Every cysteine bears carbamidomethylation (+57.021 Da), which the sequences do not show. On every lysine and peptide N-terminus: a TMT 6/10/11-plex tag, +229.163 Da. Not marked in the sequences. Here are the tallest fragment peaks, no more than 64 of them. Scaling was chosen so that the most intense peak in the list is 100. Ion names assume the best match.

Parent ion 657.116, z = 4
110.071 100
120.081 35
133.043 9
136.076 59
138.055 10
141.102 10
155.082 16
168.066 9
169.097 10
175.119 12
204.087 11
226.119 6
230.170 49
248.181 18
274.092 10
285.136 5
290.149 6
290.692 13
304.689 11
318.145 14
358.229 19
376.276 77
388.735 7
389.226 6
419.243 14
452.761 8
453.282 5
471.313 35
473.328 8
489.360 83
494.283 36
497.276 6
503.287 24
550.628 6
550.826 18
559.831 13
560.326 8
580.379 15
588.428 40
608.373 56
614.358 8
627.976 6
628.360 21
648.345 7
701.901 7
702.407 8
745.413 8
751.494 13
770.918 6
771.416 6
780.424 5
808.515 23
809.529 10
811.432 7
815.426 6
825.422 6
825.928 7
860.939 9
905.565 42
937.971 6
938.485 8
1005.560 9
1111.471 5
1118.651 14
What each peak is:
y1	376.276
y2	489.360
y3	588.428
y4	751.494
y5	808.515
y6	905.565
y6²⁺	453.282
b1	358.229
b2	471.313
b3	608.373
b3²⁺	304.689
b5²⁺	388.735
b7²⁺	452.761
b8	1005.560
b8²⁺	503.287
b9	1118.651
b9²⁺	559.831
b10²⁺	628.360
b10³⁺	419.243
b11²⁺	701.901
b12²⁺	745.413
b12³⁺	497.276
b13²⁺	825.422
b14²⁺	860.939
b16²⁺	937.971
b8-H2O²⁺	494.283
b9-H2O²⁺	550.826
a3	580.379
internal-PA-CO	141.102
internal-PG	155.082
internal-PA	169.097
internal-PAG	226.119
internal-HF	285.136
internal-PGY	318.145
H immonium	110.071
F immonium	120.081
C(cam) immonium	133.043
Y immonium	136.076
tag ion	230.170
b11²⁺ M+1	702.407
b13²⁺ M+1	825.928
Interpretation: QLHPAGATIHFSCAPGYVLK [0.99]
Calculated monoisotopic mass: 2624.4303 Da; Intensity explained: 83%; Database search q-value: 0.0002; Protein: Seizure protein 6 homolog (SEZ6, Q53EL9); Residues whose order the peaks leave open: P4-A5, G6-A7

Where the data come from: The sample was sourced from Homo sapiens. Conditions of this sample: material: vitreous humor. Digested with trypsin. The peptide ions were fragmented by HCD; the mass spectrometer was Orbitrap Exploris 480.